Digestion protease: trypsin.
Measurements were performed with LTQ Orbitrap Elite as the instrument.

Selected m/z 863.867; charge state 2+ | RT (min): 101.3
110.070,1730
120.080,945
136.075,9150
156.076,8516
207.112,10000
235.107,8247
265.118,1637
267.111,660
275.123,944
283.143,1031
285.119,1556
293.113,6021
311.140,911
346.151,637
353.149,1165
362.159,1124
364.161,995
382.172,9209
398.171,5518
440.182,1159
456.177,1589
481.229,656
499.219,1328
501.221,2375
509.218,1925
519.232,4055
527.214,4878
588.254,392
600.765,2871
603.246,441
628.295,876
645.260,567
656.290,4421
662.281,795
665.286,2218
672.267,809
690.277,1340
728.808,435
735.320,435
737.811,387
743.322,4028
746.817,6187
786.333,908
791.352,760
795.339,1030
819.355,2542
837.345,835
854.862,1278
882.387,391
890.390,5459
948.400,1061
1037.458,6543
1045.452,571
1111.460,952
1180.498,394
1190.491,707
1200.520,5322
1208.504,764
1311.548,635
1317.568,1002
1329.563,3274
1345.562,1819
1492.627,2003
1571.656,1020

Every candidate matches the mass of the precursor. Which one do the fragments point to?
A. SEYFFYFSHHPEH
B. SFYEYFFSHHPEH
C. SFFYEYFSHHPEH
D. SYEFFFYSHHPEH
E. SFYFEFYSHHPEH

Which one? B, SFYEYFFSHHPEH. Match counts for b and y ions: 15 for A, 23 for B, 15 for C, 13 for D and 16 for E.

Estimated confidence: very high, 99%
Fragment ions:
207.112 → a2
382.172 → y3
136.075 → immonium Y
156.076 → y1
235.107 → b2
1037.458 → y8
746.817 → y11^2
293.113 → int. YE
398.171 → b3
890.390 → y7
1200.520 → y9
527.214 → b4
656.290 → y5
519.232 → y4
743.322 → y6
1329.563 → y10
600.765 → y9^2
501.221 → y4-H2O
665.286 → y10^2
1492.627 → y11
1345.562 → b10
110.070 → immonium H
265.118 → int. YE-CO
456.177 → int. YEY
285.119 → y2
690.277 → b5
499.219 → a4
854.862 → p-H2O^2
440.182 → int. FYE
362.159 → int. SHH
283.143 → int. FY-CO
1571.656 → b12
1317.568 → a10
364.161 → y3-H2O
120.080 → immonium F
275.123 → int. HH
311.140 → int. FY
786.333 → b12^2
837.345 → b6
672.267 → b5-H2O
662.281 → a5
1208.504 → b9
1190.491 → b9-H2O
267.111 → y2-H2O
1311.548 → y10-H2O
603.246 → int. FYEY
737.811 → y11-H2O^2